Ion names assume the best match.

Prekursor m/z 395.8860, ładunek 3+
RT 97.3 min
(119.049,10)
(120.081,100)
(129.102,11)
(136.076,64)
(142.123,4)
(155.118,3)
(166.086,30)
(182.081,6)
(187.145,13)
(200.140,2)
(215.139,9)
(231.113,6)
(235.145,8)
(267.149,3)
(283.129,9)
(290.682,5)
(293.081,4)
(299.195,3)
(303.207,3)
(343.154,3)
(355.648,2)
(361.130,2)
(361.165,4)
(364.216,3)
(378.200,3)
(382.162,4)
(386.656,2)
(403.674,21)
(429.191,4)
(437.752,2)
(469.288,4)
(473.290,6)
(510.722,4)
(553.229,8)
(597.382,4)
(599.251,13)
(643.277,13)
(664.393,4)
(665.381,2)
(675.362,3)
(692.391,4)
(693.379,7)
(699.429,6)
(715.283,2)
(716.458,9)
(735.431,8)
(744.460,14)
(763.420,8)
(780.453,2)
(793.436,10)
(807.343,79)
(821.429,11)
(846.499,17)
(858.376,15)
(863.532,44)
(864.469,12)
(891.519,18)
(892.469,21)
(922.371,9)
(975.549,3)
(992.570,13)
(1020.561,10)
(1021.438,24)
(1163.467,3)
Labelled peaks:
- y1 +F, 166.086
- b2 +KA, 200.140
- b5 +QLR, 597.382
- b5++, 299.195
- b7 +FF, 891.519
- b8 +E, 1020.561
- b5-NH3++, 290.682
- b6-NH3++, 364.216
- b7-NH3++, 437.752
- a8, 992.570
- int. AQLR, 469.288
- immonium F, 120.081
Ranking:
1) KAQLRFFEF (secure)
Monoisotopic mass: 1184.6342 Da
Precursor error: +1.6 ppm
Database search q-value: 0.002
Species: Homo sapiens
Precursor neutral mass: 1184.636 Da

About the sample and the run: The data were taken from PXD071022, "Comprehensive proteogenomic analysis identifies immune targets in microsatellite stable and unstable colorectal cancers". The biological source of the sample is Homo sapiens. Sample conditions: material: primary tumor tissue (colon); clinical group: colorectal adenocarcinoma; extract: HLA class I peptides (W6/32 immunoprecipitation). These are peptides measured without any protease digest. Instrument: Orbitrap Ascend.